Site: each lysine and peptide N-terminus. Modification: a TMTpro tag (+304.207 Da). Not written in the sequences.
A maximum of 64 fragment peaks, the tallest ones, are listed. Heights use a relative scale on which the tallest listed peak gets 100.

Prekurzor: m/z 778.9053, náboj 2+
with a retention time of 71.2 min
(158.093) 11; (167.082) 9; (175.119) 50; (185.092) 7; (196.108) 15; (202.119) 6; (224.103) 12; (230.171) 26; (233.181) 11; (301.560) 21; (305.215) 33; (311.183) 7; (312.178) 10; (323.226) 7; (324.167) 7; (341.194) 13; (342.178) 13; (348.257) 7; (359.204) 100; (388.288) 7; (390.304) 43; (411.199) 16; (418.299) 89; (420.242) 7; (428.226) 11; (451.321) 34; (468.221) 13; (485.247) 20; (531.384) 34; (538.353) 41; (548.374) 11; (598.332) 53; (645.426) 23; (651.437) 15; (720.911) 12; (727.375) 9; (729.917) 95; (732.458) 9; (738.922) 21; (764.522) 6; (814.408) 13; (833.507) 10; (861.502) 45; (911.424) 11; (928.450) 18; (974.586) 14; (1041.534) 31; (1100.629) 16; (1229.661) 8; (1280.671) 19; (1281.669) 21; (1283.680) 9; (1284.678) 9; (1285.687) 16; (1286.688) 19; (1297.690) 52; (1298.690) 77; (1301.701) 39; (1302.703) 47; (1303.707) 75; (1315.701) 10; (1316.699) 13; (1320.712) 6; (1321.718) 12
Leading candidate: LINSELGS(ph)PSR
Estimated probability: 99%
Lower-ranked matches: none
Modified residues: phosphorylation on S8
Theoretical neutral mass: 1555.7932 Da
Error: +1.8 ppm
Explained intensity: 50%
Marked peaks: 175.12 y1 +R, 359.20 y3 +PS, 418.30 b1 +L, 531.38 b2 +I, 645.43 b3 +N, 732.46 b4 +S, 861.50 b5 +E, 974.59 b6 +L, 158.09 y1-17, 341.19 y3-18, 342.18 y3-17, 428.23 y4-98, 485.25 y5-98, 598.33 y6-98, 727.38 y7-98, 814.41 y8-98, 928.45 y9-98, 1041.53 y10-98, 1100.63 b8-98, 390.30 a1, 833.51 a5, 729.92 parent-98^2+, 167.08 int PS-18, 185.09 int PS, 305.22 intact tag

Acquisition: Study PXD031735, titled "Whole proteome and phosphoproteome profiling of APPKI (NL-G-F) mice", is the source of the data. Source organism: Mus musculus. Conditions of this sample: material: brain. Digestion: trypsin. Spectra were recorded on Q Exactive HF using HCD fragmentation.